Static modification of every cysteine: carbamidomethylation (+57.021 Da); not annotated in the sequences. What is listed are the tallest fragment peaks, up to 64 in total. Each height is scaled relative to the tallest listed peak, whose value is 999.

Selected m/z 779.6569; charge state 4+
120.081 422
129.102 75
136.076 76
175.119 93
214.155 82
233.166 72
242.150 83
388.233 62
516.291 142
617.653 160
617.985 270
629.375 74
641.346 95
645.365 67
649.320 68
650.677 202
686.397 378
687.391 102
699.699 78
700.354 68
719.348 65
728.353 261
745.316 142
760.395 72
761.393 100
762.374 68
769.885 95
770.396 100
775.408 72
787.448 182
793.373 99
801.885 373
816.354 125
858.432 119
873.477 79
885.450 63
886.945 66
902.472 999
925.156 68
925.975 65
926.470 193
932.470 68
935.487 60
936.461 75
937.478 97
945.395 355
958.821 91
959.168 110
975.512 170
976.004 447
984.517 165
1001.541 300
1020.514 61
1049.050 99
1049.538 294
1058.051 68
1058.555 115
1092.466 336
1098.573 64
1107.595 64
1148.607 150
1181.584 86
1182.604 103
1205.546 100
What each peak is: 175.119 [y1], 388.233 [y3], 516.291 [y4], 629.375 [y5], 686.397 [y6], 787.448 [y7], 902.472 [y8], 1001.541 [y9], 1148.607 [y10], 975.512 [y17^2+], 650.677 [y17^3+], 925.156 [y24^3+], 958.821 [y25^3+], 242.150 [b2], 984.517 [b17^2+], 1058.051 [b18^2+], 1107.595 [b19^2+], 885.450 [y8-NH3], 925.975 [b16-H2O^2+], 926.470 [b16-NH3^2+], 976.004 [b17-NH3^2+], 1049.050 [b18-H2O^2+], 1049.538 [b18-NH3^2+], 1098.573 [b19-H2O^2+], 214.155 [a2], 775.408 [parent-NH3^4+], 120.081 [immonium F], 1058.555 [b18^2+ isotope]
Ranked matches:
1. QLTPNEIKELEHLHDAVFVN[+0.9840]TGLQNVR: high
Elemental formula: C137H219N39O44
Mass error: -3.6 ppm
Matched intensity: 55%
Backbone bonds with an ion: 12 of 26
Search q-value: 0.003
Protein: SWI/SNF global transcription activator complex subunit SWP82 (SWP82, P43554)
Position in protein: 460-486
Precursor neutral mass: 3114.598 Da
Order not fixed by the main ion series: Q1-L2, P4-L10, E11-V17, N25-V26

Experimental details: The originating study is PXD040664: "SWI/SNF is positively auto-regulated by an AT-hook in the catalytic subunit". The sample under study is from Saccharomyces cerevisiae. Recorded for this sample: material: purified SWI/SNF complex bound to nucleosomes; treatment: BS3 crosslinking; dose: 115 uM BS3; time: 2 h crosslinking. Proteolysis was carried out with trypsin. Data were collected with HCD fragmentation on LTQ Orbitrap Elite.